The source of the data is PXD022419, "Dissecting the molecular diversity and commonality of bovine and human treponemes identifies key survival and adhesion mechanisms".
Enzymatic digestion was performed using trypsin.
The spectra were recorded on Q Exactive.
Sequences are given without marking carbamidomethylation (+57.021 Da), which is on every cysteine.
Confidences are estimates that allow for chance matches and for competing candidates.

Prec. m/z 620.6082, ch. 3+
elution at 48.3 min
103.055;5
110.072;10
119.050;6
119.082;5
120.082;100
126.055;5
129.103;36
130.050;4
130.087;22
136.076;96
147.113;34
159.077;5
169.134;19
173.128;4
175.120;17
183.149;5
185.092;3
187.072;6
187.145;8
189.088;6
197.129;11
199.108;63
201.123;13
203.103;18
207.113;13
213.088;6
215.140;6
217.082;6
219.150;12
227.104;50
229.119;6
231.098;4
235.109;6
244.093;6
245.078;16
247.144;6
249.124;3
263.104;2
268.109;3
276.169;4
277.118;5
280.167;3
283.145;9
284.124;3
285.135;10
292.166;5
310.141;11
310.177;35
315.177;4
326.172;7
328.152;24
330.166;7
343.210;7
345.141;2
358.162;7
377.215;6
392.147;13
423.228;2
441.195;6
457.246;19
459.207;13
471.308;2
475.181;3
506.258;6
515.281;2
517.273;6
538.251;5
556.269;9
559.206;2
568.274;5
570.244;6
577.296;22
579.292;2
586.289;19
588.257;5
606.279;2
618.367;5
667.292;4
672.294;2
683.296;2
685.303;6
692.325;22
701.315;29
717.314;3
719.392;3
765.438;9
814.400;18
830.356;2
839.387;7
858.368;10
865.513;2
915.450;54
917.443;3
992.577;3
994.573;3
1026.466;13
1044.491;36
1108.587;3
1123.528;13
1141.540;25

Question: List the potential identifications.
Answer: FHGCGLGEYFDAETTR (99%)

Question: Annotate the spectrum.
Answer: {"110.072": "imm(H)", "120.082": "imm(F)", "136.076": "imm(Y)", "175.120": "y1", "276.169": "y2", "285.135": "b2", "377.215": "y3", "506.258": "y4", "559.206": "b5", "577.296": "y5", "672.294": "b6", "692.325": "y6", "839.387": "y7", "858.368": "b8"}
Looks chimeric with: VPETIDEFYK/2 at m/z 620.81, with y1 147.113, b2 197.129, y2 310.177, b3 326.172, y3 457.246, y4 586.289, y5 701.315, y6 814.400, y7 915.450, y8 1044.491, y9 1141.540